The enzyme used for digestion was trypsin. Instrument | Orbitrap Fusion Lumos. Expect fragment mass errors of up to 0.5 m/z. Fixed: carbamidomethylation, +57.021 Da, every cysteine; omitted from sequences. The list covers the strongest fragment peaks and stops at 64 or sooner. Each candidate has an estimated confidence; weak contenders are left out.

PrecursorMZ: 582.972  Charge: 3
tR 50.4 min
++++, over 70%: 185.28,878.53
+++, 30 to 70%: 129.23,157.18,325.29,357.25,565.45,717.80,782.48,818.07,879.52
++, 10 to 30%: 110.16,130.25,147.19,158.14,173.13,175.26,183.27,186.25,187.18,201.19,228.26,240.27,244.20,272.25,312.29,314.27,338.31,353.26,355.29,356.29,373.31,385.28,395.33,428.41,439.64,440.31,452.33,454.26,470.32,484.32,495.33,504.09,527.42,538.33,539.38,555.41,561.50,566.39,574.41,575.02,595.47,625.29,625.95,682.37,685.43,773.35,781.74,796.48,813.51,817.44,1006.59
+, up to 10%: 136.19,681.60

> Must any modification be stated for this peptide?
No, there is none to report.

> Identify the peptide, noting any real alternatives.
LAEALNEKPGETVGYR [99%]

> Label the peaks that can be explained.
175.26 -> y1 +R, 338.31 -> y2 +Y, 395.33 -> y3 +G, 595.47 -> y5 +TV, 878.53 -> y8 +PGE, 504.09 -> y9^2 +K, 717.80 -> y13^2, 817.44 -> y15^2 +AE, 185.28 -> b2 +LA, 314.27 -> b3 +E, 385.28 -> b4 +A, 157.18 -> y1-H2O or a2, 1006.59 -> y9 or b10-NH3, 136.19 -> imm. Y, 879.52 -> y8+i

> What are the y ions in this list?
y1, y2, y3, y5, y8, y9, y13 and y15.

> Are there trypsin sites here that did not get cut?
None.

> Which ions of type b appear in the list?
b2, b3 and b4.